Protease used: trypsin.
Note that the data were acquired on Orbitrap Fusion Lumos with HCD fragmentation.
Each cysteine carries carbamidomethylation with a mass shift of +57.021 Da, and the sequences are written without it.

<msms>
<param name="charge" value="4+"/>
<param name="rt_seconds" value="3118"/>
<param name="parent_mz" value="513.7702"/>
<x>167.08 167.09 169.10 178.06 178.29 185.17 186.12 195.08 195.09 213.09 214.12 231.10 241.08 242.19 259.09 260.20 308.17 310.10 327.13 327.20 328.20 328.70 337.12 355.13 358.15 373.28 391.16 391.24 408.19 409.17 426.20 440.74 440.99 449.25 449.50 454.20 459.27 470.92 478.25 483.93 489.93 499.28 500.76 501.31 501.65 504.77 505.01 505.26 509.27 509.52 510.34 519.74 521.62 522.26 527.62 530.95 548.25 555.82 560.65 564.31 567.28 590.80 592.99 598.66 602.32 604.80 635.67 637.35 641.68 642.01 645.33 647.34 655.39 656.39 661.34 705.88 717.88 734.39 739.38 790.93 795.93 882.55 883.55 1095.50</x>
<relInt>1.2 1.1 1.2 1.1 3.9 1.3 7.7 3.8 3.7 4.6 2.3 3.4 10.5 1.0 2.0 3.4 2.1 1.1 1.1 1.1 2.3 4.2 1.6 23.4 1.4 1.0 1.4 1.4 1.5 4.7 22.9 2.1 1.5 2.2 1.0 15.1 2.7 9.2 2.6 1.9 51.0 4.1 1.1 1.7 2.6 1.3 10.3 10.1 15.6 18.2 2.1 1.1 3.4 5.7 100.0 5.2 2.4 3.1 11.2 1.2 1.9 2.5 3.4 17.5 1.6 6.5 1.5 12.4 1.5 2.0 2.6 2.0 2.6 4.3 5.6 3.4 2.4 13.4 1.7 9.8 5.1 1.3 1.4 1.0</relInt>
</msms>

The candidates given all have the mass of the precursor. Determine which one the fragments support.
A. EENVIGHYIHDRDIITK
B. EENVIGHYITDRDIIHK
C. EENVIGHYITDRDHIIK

The answer is C, EENVIGHYITDRDHIIK. Matched ions (b and y): 13 for A, 15 for B and 17 for C.

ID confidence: 99%
Peak identities: 167.09 int(GH-CO) | 186.12 int(NV-CO) | 195.09 int(GH) | 214.12 int(NV) | 231.10 a2 | 241.08 b2-H2O | 242.19 y2-H2O | 259.09 b2 | 260.20 y2 | 308.17 int(IGH) | 327.20 int(NVI) | 355.13 b3-H2O | 358.15 int(GHY) | 373.28 y3 | 391.24 y6++ | 449.25 y15++++ | 449.50 y15++++ isotope | 454.20 b4-H2O | 470.92 y11+++ | 489.93 y12+++ | 499.28 y8++ | 509.27 parent-H2O++++ | 509.52 parent-NH3++++ | 510.34 y4 | 527.62 y13+++ | 555.82 y9++ | 560.65 y14+++ | 567.28 b5-H2O | 598.66 y15+++ | 637.35 y10++ | 641.68 y16+++ | 642.01 y16+++ isotope | 705.88 y11++ | 734.39 y12++ | 790.93 y13++